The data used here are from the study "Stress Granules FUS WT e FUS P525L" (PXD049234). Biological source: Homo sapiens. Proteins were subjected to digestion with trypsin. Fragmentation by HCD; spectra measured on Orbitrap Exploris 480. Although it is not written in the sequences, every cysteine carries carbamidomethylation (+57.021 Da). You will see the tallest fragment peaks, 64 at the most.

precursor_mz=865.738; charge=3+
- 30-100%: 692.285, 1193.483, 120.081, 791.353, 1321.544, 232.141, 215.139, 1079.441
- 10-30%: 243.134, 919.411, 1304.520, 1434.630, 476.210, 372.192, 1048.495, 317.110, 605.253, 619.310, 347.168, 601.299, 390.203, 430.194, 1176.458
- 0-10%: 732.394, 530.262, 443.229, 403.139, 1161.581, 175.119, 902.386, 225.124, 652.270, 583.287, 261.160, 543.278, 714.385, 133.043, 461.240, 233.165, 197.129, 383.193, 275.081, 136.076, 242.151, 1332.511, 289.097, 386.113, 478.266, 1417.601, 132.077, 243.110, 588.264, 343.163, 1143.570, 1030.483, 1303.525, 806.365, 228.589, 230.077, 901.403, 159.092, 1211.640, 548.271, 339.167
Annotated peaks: 175.119 (y1); 232.141 (y2); 347.168 (y3); 476.210 (y4); 605.253 (y5); 692.285 (y6); 791.353 (y7); 919.411 (y8); 1079.441 (y9); 1193.483 (y10); 1321.544 (y11); 1434.630 (y12); 243.134 (b2); 390.203 (b3); 461.240 (b4); 548.271 (b5); 619.310 (b6); 732.394 (b7); 1048.495 (b10); 1161.581 (b11); 901.403 (y8-H2O); 902.386 (y8-NH3); 1176.458 (y10-NH3); 1303.525 (y11-H2O); 1304.520 (y11-NH3); 652.270 (y11-H2O^2); 1417.601 (y12-NH3); 225.124 (b2-H2O); 372.192 (b3-H2O); 443.229 (b4-H2O); 530.262 (b5-H2O); 601.299 (b6-H2O); 714.385 (b7-H2O); 1030.483 (b10-H2O); 1143.570 (b11-H2O); 215.139 (a2); 230.077 (int. ND); 233.165 (int. LF-CO); 242.151 (int. LQ); 243.110 (int. QN); 261.160 (int. LF); 275.081 (int. NC); 289.097 (int. CQ); 317.110 (int. SND); 343.163 (int. NDL); 403.139 (int. QNC); 430.194 (int. LSND); 120.081 (imm. F); 133.043 (imm. C(cam))
Shortlist:
1. ELFASALSNDLLQNCQVSEEDGR	0.99
Mods: only the fixed ones
Elemental formula: C107H171N31O42S
Intensity explained: 91%
Bonds covered: 19 of 22
Species: Homo sapiens
Neutral mass: 2594.192 Da